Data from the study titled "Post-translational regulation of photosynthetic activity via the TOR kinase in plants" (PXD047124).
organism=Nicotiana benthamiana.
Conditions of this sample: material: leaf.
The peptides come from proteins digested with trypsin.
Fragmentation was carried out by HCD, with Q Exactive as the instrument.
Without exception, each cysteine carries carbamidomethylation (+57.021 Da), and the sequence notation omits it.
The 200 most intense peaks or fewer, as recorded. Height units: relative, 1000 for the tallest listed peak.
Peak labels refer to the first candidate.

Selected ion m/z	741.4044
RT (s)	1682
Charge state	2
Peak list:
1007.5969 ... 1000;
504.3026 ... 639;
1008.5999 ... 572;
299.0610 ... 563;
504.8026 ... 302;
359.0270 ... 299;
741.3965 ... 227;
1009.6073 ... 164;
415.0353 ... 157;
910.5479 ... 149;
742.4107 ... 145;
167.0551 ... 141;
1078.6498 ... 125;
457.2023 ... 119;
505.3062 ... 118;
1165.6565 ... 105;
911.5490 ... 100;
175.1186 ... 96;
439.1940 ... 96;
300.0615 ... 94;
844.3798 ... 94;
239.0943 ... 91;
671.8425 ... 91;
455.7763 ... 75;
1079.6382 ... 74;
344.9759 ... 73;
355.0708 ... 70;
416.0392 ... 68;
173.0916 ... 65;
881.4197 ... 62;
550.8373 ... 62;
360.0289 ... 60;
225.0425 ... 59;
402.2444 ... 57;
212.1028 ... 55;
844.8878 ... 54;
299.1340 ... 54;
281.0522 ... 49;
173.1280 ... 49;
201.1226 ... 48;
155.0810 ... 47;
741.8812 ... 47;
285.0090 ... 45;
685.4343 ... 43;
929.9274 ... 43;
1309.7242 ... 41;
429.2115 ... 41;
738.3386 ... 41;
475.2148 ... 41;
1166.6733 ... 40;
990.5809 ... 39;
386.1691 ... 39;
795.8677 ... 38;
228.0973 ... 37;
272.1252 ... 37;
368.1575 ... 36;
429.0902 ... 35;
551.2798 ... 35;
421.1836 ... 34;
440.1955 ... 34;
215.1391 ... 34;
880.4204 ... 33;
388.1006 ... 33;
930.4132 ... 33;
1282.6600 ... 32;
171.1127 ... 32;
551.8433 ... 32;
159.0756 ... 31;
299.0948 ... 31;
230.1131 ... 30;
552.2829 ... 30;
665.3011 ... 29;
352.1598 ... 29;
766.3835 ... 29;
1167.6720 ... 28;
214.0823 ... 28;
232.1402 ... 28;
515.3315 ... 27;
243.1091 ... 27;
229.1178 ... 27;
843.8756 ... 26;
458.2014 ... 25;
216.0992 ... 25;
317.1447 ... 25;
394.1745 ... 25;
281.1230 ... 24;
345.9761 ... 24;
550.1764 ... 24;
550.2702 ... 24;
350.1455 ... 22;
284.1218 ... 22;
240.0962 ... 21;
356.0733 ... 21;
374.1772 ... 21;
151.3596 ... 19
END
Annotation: 155.08 -> b2-H2O, 159.08 -> internal TG, 171.11 -> internal GL, 173.09 -> b2, 175.12 -> y1, 212.10 -> b3-H2O, 230.11 -> b3, 232.14 -> y2, 299.13 -> b4-H2O, 317.14 -> b4, 386.17 -> b5-H2O, 402.24 -> y4, 455.78 -> y9^2+, 457.20 -> b6-H2O, 458.20 -> b6-H2O isotope, 475.21 -> b6, 504.30 -> y10^2+, 504.80 -> y10^2+ isotope, 505.31 -> y10^2+ 2nd isotope, 515.33 -> y5, 685.43 -> y7, 910.55 -> y9, 911.55 -> y9 isotope, 1007.60 -> y10, 1008.60 -> y10 isotope, 1009.61 -> y10 2nd isotope, 1165.66 -> y12, 1309.72 -> y14
Peptide: ATGSSAPPQGLLGLGR
ID confidence: confident, 99%
PTMs: none
Elemental formula: C63H108N20O21
Monoisotopic mass: 1480.7998 Da
Precursor mass error: -3.7 ppm
Matched intensity: 49%
Bonds covered: 10 of 15
Precursor neutral mass: 1480.794 Da